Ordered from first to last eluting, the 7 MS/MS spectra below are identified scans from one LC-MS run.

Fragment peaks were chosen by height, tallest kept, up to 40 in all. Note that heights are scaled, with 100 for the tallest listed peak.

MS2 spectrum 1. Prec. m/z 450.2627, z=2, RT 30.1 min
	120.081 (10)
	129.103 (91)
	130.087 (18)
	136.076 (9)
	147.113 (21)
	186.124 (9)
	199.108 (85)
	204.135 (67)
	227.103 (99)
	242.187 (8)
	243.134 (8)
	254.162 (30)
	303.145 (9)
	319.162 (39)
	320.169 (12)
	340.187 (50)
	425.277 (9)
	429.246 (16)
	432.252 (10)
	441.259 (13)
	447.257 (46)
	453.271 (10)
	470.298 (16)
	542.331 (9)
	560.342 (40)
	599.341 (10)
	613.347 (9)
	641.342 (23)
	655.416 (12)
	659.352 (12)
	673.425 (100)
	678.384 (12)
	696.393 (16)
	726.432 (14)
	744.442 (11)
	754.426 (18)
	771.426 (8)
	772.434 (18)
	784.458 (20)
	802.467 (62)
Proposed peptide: PELIKDGK
Chance of being right: 99%
Calculated monoisotopic mass: 898.5124 Da
Organism: Homo sapiens
Neutral mass: 898.511 Da
Identified fragments:
	120.081 (10) (n/a)
	129.103 (91) (y1-H2O)
	130.087 (18) (y1-NH3)
	136.076 (9) (n/a)
	147.113 (21) (y1)
	186.124 (9) (y2-H2O)
	199.108 (85) (a2)
	204.135 (67) (y2)
	227.103 (99) (b2)
	242.187 (8) (int IK)
	243.134 (8) (int EL)
	254.162 (30) (n/a)
	303.145 (9) (n/a)
	319.162 (39) (y3)
	320.169 (12) (n/a)
	340.187 (50) (b3)
	425.277 (9) (a4)
	429.246 (16) (y4-H2O)
	432.252 (10) (n/a)
	441.259 (13) (prec-H2O²⁺)
	447.257 (46) (y4)
	453.271 (10) (b4)
	470.298 (16) (int LIKD)
	542.331 (9) (y5-H2O)
	560.342 (40) (y5)
	599.341 (10) (n/a)
	613.347 (9) (n/a)
	641.342 (23) (n/a)
	655.416 (12) (y6-H2O)
	659.352 (12) (n/a)
	673.425 (100) (y6)
	678.384 (12) (b6-H2O)
	696.393 (16) (b6)
	726.432 (14) (n/a)
	744.442 (11) (n/a)
	754.426 (18) (n/a)
	771.426 (8) (n/a)
	772.434 (18) (n/a)
	784.458 (20) (y7-H2O)
	802.467 (62) (y7)

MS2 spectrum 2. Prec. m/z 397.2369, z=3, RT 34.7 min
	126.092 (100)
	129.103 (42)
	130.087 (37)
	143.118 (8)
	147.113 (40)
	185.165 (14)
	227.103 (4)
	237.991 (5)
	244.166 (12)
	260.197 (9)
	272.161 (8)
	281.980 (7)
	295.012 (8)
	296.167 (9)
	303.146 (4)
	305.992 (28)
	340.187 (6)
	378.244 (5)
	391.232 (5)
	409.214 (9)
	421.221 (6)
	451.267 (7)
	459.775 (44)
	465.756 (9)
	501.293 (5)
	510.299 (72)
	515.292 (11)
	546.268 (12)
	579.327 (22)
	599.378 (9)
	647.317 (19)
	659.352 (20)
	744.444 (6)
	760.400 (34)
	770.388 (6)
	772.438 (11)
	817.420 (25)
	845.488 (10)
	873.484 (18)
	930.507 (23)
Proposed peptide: [Acetyl]-KTYRPELIK
Chance of being right: 99%
Calculated monoisotopic mass: 1188.6867 Da
Organism: Homo sapiens
Neutral mass: 1188.689 Da
Identified fragments:
	126.092 (100) (n/a)
	129.103 (42) (y1-H2O)
	130.087 (37) (y1-NH3)
	143.118 (8) (a1)
	147.113 (40) (y1)
	185.165 (14) (n/a)
	227.103 (4) (int PE)
	237.991 (5) (n/a)
	244.166 (12) (a2)
	260.197 (9) (y2)
	272.161 (8) (b2)
	281.980 (7) (n/a)
	295.012 (8) (n/a)
	296.167 (9) (b4²⁺)
	303.146 (4) (n/a)
	305.992 (28) (n/a)
	340.187 (6) (int PEL)
	378.244 (5) (y6²⁺)
	391.232 (5) (prec-H2O³⁺)
	409.214 (9) (b6²⁺)
	421.221 (6) (int TYR)
	451.267 (7) (n/a)
	459.775 (44) (y7²⁺)
	465.756 (9) (b7²⁺)
	501.293 (5) (y8-H2O²⁺)
	510.299 (72) (y8²⁺)
	515.292 (11) (n/a)
	546.268 (12) (int YRPE)
	579.327 (22) (n/a)
	599.378 (9) (y5)
	647.317 (19) (n/a)
	659.352 (20) (n/a)
	744.444 (6) (n/a)
	760.400 (34) (n/a)
	770.388 (6) (n/a)
	772.438 (11) (n/a)
	817.420 (25) (b6)
	845.488 (10) (n/a)
	873.484 (18) (n/a)
	930.507 (23) (b7)

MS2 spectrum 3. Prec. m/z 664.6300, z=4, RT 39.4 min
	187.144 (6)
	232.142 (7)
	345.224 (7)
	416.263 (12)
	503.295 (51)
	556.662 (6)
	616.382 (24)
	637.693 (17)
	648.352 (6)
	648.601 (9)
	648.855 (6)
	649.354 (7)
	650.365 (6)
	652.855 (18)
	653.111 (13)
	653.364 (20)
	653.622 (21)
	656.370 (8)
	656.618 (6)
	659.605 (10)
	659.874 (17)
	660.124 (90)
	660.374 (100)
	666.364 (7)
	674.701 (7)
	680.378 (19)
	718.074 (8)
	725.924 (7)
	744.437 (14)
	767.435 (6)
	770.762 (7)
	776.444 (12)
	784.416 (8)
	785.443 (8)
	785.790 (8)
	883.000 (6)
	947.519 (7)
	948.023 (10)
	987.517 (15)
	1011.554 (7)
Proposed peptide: [Acetyl]-MKAVVQRVTRASVTVGGEQISAIGR
Chance of being right: 90%
Calculated monoisotopic mass: 2654.4650 Da
Organism: Homo sapiens
Neutral mass: 2654.491 Da
Identified fragments:
	187.144 (6) (n/a)
	232.142 (7) (y2)
	345.224 (7) (y3)
	416.263 (12) (y4)
	503.295 (51) (y5)
	556.662 (6) (n/a)
	616.382 (24) (y6)
	637.693 (17) (n/a)
	648.352 (6) (n/a)
	648.601 (9) (n/a)
	648.855 (6) (n/a)
	649.354 (7) (n/a)
	650.365 (6) (n/a)
	652.855 (18) (n/a)
	653.111 (13) (n/a)
	653.364 (20) (n/a)
	653.622 (21) (n/a)
	656.370 (8) (n/a)
	656.618 (6) (n/a)
	659.605 (10) (n/a)
	659.874 (17) (n/a)
	660.124 (90) (prec-H2O⁴⁺)
	660.374 (100) (prec-NH3⁴⁺)
	666.364 (7) (n/a)
	674.701 (7) (n/a)
	680.378 (19) (n/a)
	718.074 (8) (n/a)
	725.924 (7) (b13-H2O²⁺)
	744.437 (14) (y7)
	767.435 (6) (n/a)
	770.762 (7) (n/a)
	776.444 (12) (b14-H2O²⁺)
	784.416 (8) (n/a)
	785.443 (8) (b14²⁺)
	785.790 (8) (n/a)
	883.000 (6) (b17-H2O²⁺)
	947.519 (7) (b18-H2O²⁺)
	948.023 (10) (b18-NH3²⁺)
	987.517 (15) (y10)
	1011.554 (7) (b19-H2O²⁺)

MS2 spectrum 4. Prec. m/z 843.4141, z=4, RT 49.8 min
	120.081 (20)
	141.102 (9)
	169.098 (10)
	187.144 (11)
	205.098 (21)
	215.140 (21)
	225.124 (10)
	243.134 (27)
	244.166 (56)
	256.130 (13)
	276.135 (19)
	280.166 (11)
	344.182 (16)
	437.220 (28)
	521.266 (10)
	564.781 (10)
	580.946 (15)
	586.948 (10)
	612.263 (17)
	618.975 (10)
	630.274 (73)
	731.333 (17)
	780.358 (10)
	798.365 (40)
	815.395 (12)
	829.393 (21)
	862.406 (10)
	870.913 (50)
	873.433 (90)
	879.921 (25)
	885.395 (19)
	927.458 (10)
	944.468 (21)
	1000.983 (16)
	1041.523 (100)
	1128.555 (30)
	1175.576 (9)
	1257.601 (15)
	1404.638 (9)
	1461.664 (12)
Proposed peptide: FGAYMQVHIQNDGPVTIELESPAPGTATSDPK
Chance of being right: 90%
Calculated monoisotopic mass: 3369.6187 Da
Organism: Homo sapiens
Neutral mass: 3369.627 Da
Identified fragments:
	120.081 (20) (imm(F))
	141.102 (9) (int PA-CO)
	169.098 (10) (int PA)
	187.144 (11) (int TI-CO)
	205.098 (21) (b2)
	215.140 (21) (int TI)
	225.124 (10) (int IE-H2O)
	243.134 (27) (int IE)
	244.166 (56) (y2)
	256.130 (13) (int SPA)
	276.135 (19) (b3)
	280.166 (11) (n/a)
	344.182 (16) (int TIE)
	437.220 (28) (y9²⁺)
	521.266 (10) (y11²⁺)
	564.781 (10) (y12²⁺)
	580.946 (15) (n/a)
	586.948 (10) (n/a)
	612.263 (17) (n/a)
	618.975 (10) (n/a)
	630.274 (73) (n/a)
	731.333 (17) (b13²⁺)
	780.358 (10) (n/a)
	798.365 (40) (n/a)
	815.395 (12) (n/a)
	829.393 (21) (b15²⁺)
	862.406 (10) (n/a)
	870.913 (50) (b16-H2O²⁺)
	873.433 (90) (y9)
	879.921 (25) (b16²⁺)
	885.395 (19) (n/a)
	927.458 (10) (n/a)
	944.468 (21) (y10)
	1000.983 (16) (b18²⁺)
	1041.523 (100) (y11)
	1128.555 (30) (y12)
	1175.576 (9) (b10)
	1257.601 (15) (y13)
	1404.638 (9) (b12)
	1461.664 (12) (b13)

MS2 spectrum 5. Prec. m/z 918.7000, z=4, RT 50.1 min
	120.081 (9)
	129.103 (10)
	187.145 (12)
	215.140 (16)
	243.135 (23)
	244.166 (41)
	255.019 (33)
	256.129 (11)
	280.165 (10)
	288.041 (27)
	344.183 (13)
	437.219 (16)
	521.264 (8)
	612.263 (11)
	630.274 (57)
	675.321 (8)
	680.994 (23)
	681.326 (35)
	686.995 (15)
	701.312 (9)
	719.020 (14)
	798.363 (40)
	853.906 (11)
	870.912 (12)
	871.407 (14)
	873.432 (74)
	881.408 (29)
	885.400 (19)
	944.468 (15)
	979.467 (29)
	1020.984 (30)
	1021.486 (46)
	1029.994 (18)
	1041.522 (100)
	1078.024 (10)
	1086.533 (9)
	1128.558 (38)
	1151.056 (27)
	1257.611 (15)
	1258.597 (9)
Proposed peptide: DGKFGAYMQVHIQNDGPVTIELESPAPGTATSDPK isolated at M+1
Chance of being right: 90%
Calculated monoisotopic mass: 3669.7621 Da
Organism: Homo sapiens
Neutral mass: 3670.771 Da (M+1 peak)
Identified fragments:
	120.081 (9) (imm(F))
	129.103 (10) (y1-H2O)
	187.145 (12) (int TI-CO)
	215.140 (16) (int TI)
	243.135 (23) (int IE)
	244.166 (41) (y2)
	255.019 (33) (n/a)
	256.129 (11) (int SPA)
	280.165 (10) (n/a)
	288.041 (27) (n/a)
	344.183 (13) (int TIE)
	437.219 (16) (y9²⁺)
	521.264 (8) (y11²⁺)
	612.263 (11) (n/a)
	630.274 (57) (n/a)
	675.321 (8) (n/a)
	680.994 (23) (n/a)
	681.326 (35) (n/a)
	686.995 (15) (b19³⁺)
	701.312 (9) (n/a)
	719.020 (14) (n/a)
	798.363 (40) (n/a)
	853.906 (11) (n/a)
	870.912 (12) (n/a)
	871.407 (14) (n/a)
	873.432 (74) (y9)
	881.408 (29) (b16²⁺)
	885.400 (19) (n/a)
	944.468 (15) (y10)
	979.467 (29) (b18²⁺)
	1020.984 (30) (b19-H2O²⁺)
	1021.486 (46) (b19-NH3²⁺)
	1029.994 (18) (b19²⁺)
	1041.522 (100) (y11)
	1078.024 (10) (b20-NH3²⁺)
	1086.533 (9) (b20²⁺)
	1128.558 (38) (y12)
	1151.056 (27) (b21²⁺)
	1257.611 (15) (y13)
	1258.597 (9) (n/a)

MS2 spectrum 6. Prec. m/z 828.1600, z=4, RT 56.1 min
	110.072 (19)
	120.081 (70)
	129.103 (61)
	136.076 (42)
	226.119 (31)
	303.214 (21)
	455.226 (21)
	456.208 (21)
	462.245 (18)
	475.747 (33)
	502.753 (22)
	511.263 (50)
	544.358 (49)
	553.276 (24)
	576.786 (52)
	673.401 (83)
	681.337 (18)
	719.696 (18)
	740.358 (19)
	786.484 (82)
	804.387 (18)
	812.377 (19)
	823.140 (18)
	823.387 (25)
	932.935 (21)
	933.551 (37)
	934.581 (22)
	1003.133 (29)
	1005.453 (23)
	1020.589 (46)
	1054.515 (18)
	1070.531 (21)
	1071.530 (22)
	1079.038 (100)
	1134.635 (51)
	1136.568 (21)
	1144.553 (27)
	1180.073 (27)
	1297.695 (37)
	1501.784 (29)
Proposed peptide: [Acetyl]-GNKPDFHLAMPTEQAEGFYNSFLEQLRK
Chance of being right: 90%
Calculated monoisotopic mass: 3308.5924 Da
Organism: Homo sapiens
Neutral mass: 3308.611 Da
Identified fragments:
	110.072 (19) (imm(H))
	120.081 (70) (imm(F))
	129.103 (61) (y1-H2O)
	136.076 (42) (imm(Y))
	226.119 (31) (n/a)
	303.214 (21) (y2)
	455.226 (21) (int NKPD)
	456.208 (21) (int PTEQ)
	462.245 (18) (n/a)
	475.747 (33) (n/a)
	502.753 (22) (b9-H2O²⁺)
	511.263 (50) (n/a)
	544.358 (49) (y4)
	553.276 (24) (n/a)
	576.786 (52) (n/a)
	673.401 (83) (y5)
	681.337 (18) (int PDFHLA)
	719.696 (18) (y18³⁺)
	740.358 (19) (n/a)
	786.484 (82) (y6)
	804.387 (18) (n/a)
	812.377 (19) (n/a)
	823.140 (18) (n/a)
	823.387 (25) (n/a)
	932.935 (21) (n/a)
	933.551 (37) (y7)
	934.581 (22) (n/a)
	1003.133 (29) (b26³⁺)
	1005.453 (23) (n/a)
	1020.589 (46) (y8)
	1054.515 (18) (n/a)
	1070.531 (21) (y18-NH3²⁺)
	1071.530 (22) (n/a)
	1079.038 (100) (y18²⁺)
	1134.635 (51) (y9)
	1136.568 (21) (n/a)
	1144.553 (27) (y19²⁺)
	1180.073 (27) (y20²⁺)
	1297.695 (37) (y10)
	1501.784 (29) (y12)

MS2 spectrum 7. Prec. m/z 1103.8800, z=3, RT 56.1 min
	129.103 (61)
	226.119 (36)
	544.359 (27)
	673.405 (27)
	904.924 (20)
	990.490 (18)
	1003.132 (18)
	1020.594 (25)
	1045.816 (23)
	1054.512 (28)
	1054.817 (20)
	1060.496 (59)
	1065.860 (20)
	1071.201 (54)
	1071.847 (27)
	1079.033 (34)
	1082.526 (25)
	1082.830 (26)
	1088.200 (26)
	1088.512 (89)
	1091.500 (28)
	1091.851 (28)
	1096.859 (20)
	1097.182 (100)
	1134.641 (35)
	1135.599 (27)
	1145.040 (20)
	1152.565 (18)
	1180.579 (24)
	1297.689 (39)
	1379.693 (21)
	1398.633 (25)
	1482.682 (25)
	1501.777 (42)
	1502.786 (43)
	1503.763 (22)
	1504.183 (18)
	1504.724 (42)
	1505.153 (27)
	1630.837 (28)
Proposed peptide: [Acetyl]-GNKPDFHLAMPTEQAEGFYNSFLEQLRK
Chance of being right: 90%
Calculated monoisotopic mass: 3308.5924 Da
Organism: Homo sapiens
Neutral mass: 3308.618 Da
Identified fragments:
	129.103 (61) (y1-H2O)
	226.119 (36) (n/a)
	544.359 (27) (y4)
	673.405 (27) (y5)
	904.924 (20) (b16²⁺)
	990.490 (18) (n/a)
	1003.132 (18) (n/a)
	1020.594 (25) (y8)
	1045.816 (23) (n/a)
	1054.512 (28) (n/a)
	1054.817 (20) (n/a)
	1060.496 (59) (n/a)
	1065.860 (20) (n/a)
	1071.201 (54) (n/a)
	1071.847 (27) (n/a)
	1079.033 (34) (y18²⁺)
	1082.526 (25) (n/a)
	1082.830 (26) (n/a)
	1088.200 (26) (n/a)
	1088.512 (89) (b19²⁺)
	1091.500 (28) (n/a)
	1091.851 (28) (n/a)
	1096.859 (20) (n/a)
	1097.182 (100) (n/a)
	1134.641 (35) (y9)
	1135.599 (27) (n/a)
	1145.040 (20) (n/a)
	1152.565 (18) (n/a)
	1180.579 (24) (n/a)
	1297.689 (39) (y10)
	1379.693 (21) (n/a)
	1398.633 (25) (n/a)
	1482.682 (25) (n/a)
	1501.777 (42) (y12)
	1502.786 (43) (y12 13C)
	1503.763 (22) (n/a)
	1504.183 (18) (b26²⁺)
	1504.724 (42) (n/a)
	1505.153 (27) (n/a)
	1630.837 (28) (y13)

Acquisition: The sample is from Homo sapiens. The peptides result from digestion with trypsin. Ion dissociation was performed by HCD.